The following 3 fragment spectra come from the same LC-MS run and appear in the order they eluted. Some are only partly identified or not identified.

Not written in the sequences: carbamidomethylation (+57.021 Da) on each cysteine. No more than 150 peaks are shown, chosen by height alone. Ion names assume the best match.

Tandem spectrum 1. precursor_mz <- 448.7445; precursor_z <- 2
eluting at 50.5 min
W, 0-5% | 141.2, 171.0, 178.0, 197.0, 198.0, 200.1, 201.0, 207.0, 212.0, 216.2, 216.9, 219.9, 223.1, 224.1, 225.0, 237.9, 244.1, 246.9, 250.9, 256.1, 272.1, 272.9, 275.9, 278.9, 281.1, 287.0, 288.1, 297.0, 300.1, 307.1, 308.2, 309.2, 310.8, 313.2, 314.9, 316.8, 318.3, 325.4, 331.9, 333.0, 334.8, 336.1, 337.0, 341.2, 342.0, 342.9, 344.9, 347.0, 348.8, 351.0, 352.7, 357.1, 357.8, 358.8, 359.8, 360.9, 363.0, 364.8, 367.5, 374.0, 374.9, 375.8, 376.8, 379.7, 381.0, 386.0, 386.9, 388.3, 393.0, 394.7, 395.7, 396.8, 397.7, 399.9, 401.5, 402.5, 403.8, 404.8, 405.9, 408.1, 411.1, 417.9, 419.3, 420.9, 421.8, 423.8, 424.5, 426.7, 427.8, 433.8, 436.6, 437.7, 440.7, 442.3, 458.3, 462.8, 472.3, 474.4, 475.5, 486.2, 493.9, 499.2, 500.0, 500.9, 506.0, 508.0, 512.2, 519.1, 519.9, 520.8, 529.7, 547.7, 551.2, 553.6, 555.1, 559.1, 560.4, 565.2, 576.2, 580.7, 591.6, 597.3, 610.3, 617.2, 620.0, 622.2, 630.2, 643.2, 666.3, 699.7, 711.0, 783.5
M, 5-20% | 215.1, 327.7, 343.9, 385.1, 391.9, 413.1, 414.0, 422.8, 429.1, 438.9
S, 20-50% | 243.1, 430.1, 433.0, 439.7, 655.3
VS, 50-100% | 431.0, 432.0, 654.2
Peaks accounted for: 385.1: y3 +LPR; 654.2: y6 +GPD; 243.1: b2 +IE; 300.1: b3 +G; 512.2: b5 +PD; 215.1: a2; 439.7: precursor-H2O++; 386.0: y3 isotope; 655.3: y6 isotope
Proposed peptide: IEGPDLPR
Est. probability: 0.75
Alternatives: anything else, probability 0.25

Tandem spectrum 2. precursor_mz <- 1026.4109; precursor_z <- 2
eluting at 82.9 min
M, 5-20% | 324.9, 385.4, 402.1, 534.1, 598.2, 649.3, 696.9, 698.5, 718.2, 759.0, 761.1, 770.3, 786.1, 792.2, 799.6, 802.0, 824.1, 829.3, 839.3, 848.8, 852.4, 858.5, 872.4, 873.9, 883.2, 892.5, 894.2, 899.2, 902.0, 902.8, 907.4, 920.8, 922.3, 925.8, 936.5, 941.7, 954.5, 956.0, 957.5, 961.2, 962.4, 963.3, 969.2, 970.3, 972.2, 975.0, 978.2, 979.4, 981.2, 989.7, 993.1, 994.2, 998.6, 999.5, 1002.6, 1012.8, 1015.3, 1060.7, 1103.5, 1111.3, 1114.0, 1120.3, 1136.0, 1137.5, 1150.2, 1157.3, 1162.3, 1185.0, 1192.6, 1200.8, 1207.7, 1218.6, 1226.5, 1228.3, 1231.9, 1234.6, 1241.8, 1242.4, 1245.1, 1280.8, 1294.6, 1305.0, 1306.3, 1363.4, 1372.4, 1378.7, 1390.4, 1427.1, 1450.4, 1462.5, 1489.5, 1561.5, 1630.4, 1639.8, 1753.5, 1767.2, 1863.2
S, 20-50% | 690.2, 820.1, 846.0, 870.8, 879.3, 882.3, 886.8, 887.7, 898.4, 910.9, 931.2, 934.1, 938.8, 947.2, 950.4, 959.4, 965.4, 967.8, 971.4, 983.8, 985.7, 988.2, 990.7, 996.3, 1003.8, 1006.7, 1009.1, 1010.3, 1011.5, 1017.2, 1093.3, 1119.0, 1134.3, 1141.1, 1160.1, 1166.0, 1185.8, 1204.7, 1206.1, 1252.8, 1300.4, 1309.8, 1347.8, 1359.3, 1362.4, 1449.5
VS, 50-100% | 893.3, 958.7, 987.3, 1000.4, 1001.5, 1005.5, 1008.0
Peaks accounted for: nothing assigned
Proposed peptide: no peptide assigned

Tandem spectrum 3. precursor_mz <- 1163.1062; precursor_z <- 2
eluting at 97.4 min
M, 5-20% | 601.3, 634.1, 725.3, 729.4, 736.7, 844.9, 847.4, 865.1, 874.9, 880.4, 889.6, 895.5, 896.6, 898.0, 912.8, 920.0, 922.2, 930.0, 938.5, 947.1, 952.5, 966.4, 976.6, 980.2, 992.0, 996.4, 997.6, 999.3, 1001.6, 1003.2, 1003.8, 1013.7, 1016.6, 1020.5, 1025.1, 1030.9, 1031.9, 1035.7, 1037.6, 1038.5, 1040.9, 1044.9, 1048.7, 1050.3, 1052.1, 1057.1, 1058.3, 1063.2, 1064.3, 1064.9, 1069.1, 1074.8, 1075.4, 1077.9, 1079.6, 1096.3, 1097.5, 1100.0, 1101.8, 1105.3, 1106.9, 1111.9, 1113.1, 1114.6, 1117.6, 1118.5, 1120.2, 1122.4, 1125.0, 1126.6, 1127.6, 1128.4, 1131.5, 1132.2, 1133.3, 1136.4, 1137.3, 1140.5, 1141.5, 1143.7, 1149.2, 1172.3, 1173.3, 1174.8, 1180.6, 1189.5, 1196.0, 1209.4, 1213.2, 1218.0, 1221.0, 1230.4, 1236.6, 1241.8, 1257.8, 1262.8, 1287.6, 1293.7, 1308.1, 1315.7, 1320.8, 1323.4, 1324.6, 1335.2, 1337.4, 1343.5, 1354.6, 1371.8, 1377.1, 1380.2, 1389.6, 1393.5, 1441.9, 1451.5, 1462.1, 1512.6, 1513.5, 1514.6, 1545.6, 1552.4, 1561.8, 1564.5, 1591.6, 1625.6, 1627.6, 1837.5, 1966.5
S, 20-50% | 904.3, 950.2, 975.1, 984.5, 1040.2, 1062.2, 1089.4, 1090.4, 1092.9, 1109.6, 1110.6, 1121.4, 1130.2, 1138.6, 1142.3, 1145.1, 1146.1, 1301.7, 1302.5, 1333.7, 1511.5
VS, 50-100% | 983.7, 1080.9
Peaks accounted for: 725.3: y7; 1089.4: y10 +NYS; 1511.5: y14; 1625.6: y15 +N; 983.7: y18++ +PNE; 1040.2: y19++ +L; 1236.6: b11; 1513.5: b13 +NY; 996.4: a9; 1090.4: y10 isotope; 1512.6: y14 isotope; 1514.6: b13 isotope
Proposed peptide: FVLPNENPLLVNYSYLTGSGK
Est. probability: 0.40
Alternatives: anything else, probability 0.60

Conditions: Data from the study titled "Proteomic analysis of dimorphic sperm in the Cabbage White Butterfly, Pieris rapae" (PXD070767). Source species: Pieris rapae rapae. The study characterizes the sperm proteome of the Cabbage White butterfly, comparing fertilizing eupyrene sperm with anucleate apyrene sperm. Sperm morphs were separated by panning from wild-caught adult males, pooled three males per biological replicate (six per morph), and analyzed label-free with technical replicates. Conditions of this sample: health: wild-caught adult male. The peptides come from proteins digested with trypsin. Instrument and fragmentation method: Orbitrap Fusion Lumos, CID. Low-resolution MS/MS; allow 0.5 m/z on fragment masses.